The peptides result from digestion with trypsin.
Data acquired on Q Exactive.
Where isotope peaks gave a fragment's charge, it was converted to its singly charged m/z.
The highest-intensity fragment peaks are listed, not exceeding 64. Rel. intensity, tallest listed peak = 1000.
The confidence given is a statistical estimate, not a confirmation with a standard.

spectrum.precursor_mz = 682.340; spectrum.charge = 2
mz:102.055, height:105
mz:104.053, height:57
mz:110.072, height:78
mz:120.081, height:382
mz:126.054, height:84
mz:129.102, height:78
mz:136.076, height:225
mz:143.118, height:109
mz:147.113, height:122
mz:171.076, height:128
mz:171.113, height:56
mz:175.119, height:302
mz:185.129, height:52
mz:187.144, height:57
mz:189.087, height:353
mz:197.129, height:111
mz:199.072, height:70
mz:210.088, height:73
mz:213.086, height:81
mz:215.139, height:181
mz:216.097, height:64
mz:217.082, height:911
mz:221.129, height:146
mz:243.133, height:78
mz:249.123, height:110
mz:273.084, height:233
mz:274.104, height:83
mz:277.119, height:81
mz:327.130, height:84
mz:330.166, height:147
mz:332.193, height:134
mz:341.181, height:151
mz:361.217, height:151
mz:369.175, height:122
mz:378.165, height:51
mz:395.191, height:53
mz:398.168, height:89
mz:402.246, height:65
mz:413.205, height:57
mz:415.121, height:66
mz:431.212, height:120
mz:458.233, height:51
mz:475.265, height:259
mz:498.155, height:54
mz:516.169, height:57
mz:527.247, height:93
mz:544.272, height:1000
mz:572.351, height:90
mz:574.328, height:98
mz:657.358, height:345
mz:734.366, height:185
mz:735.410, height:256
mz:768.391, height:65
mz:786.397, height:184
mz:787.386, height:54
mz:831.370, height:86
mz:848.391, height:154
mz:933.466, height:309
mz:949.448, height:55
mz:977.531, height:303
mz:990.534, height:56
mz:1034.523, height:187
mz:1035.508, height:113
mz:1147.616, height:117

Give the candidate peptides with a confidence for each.
SELTFELPDNAK (confident)

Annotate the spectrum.
102.055: immonium E
120.081: immonium F
129.102: y1-H2O
147.113: y1
187.144: int. LT-CO
189.087: a2
197.129: int. LT-H2O
199.072: b2-H2O
213.086: int. PD
215.139: int. LT
217.082: b2
221.129: int. TF-CO
243.133: int. EL
249.123: int. TF
277.119: int. FE
327.130: int. PDN
330.166: b3
332.193: y3
378.165: int. TFE
398.168: int. PDNA
413.205: b4-H2O
431.212: b4
458.233: y8-H2O^2
527.247: y5-NH3
544.272: y5
657.358: y6
768.391: y7-H2O
786.397: y7
933.466: y8
1034.523: y9

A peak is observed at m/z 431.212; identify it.
m/z 431.212 corresponds to b4, i.e. the first 4 residues (SELT), charge 1+.

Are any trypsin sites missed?
Count: 0.

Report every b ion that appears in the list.
b2, b3 and b4.

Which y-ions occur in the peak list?
y1, y3, y5, y6, y7, y8 and y9.